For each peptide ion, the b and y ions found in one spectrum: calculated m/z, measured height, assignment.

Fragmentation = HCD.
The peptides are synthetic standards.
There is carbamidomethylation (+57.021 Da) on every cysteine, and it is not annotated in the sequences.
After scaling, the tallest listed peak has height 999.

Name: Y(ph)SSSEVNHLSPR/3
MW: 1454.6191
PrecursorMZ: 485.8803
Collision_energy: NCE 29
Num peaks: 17
175.1190 90 y1
272.1717 120 y2
305.1770 70 y5++
331.0690 120 b2
359.2037 270 y3
362.1985 90 y6++
411.7327 150 y7++
418.1010 50 b3
472.2878 150 y4
476.2540 200 y8++
519.7700 440 y9++
563.2860 999 y10++
606.8020 549 y11++
609.3467 190 y5
723.3896 260 y6
822.4581 120 y7
951.5007 40 y8

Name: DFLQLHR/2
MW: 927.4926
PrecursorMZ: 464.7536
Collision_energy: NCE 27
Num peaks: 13
175.1190 282 y1
263.1026 799 b2
277.1639 47 y4++
312.1779 341 y2
333.7059 494 y5++
376.1867 176 b3
407.2401 247 y6++
425.2619 611 y3
504.2453 71 b4
553.3205 999 y4
617.3293 35 b5
666.4045 717 y5
754.3882 35 b6

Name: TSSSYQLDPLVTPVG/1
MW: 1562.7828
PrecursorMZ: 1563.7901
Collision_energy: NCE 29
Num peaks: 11
272.1605 350 y3
373.2082 320 y4
654.2729 280 b6
682.4134 939 y7
767.3570 310 b7
797.4404 130 y8
882.3840 999 b8
979.4367 90 b9
1092.5208 500 b10
1191.5892 749 b11
1292.6368 480 b12

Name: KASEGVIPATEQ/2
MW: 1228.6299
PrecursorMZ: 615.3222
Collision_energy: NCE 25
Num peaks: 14
147.0764 418 y1
276.1190 93 y2
377.1667 93 y3
448.2038 23 y4
477.7664 23 b10++
542.2877 23 b11++
545.2566 825 y5
572.3038 174 b6
658.3406 139 y6
685.3879 999 b7
782.4407 23 b8
853.4778 151 b9
954.5255 244 b10
1083.5681 383 b11

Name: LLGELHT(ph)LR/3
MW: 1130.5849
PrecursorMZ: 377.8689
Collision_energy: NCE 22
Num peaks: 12
175.1190 30 y1
227.1754 100 b2
288.2030 70 y2
303.6416 60 y4++
360.1836 130 y5++
413.2395 40 b4
424.7049 10 y6++
453.2157 999 y7++
469.2170 20 y3
509.7577 559 y8++
606.2759 60 y4
719.3600 40 y5

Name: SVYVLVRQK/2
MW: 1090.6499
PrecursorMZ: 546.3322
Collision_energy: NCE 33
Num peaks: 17
147.1128 40 y1
187.1077 330 b2
275.1714 20 y2
322.2161 60 y5++
350.1711 370 b3
371.7503 70 y6++
431.2725 120 y3
449.2395 90 b4
453.2820 400 y7++
502.8162 30 y8++
530.3409 350 y4
562.3235 20 b5
643.4250 999 y5
742.4934 699 y6
817.4930 40 b7
905.5567 959 y7
945.5516 20 b8

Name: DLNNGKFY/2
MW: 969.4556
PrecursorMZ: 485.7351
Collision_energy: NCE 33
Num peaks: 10
182.0812 999 y1
229.1183 619 b2
329.1496 410 y2
343.1612 110 b3
457.2445 190 y3
514.2660 350 y4
628.3090 260 y5
642.3206 50 b6
742.3519 659 y6
789.3890 210 b7

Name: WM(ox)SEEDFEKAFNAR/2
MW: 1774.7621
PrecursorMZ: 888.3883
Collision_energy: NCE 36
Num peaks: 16
175.1190 549 y1
246.1561 210 y2
334.1220 310 b2
360.1990 280 y3
491.7589 90 y8++
507.2674 589 y4
578.3045 899 y5
678.3149 50 y11++
706.3995 999 y6
721.8309 110 y12++
835.4421 539 y7
982.5105 959 y8
1097.5375 719 y9
1226.5801 559 y10
1355.6227 230 y11
1442.6547 789 y12

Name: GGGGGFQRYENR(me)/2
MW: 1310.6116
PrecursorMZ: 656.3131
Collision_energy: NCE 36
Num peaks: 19
115.0502 120 b2
172.0717 130 b3
189.1346 659 y1
229.0931 120 b4
286.1146 190 b5
303.1775 999 y2
432.2201 200 y3
433.1830 100 b6
440.2252 20 y6++
542.2701 60 y8++
561.2416 30 b7
570.7809 30 y9++
595.2834 519 y4
599.2916 70 y10++
627.8024 20 y11++
717.3427 210 b8
880.4060 100 b9
1009.4486 719 b10
1123.4916 440 b11

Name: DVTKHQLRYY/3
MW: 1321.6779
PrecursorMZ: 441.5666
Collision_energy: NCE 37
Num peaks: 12
182.0812 110 y1
215.1026 100 b2
345.1445 90 y2
440.2272 999 y6++
501.2456 180 y3
504.2747 100 y7++
554.7985 160 y8++
604.3328 20 y9++
614.3297 450 y4
742.3882 849 y5
879.4471 719 y6
1007.5421 20 y7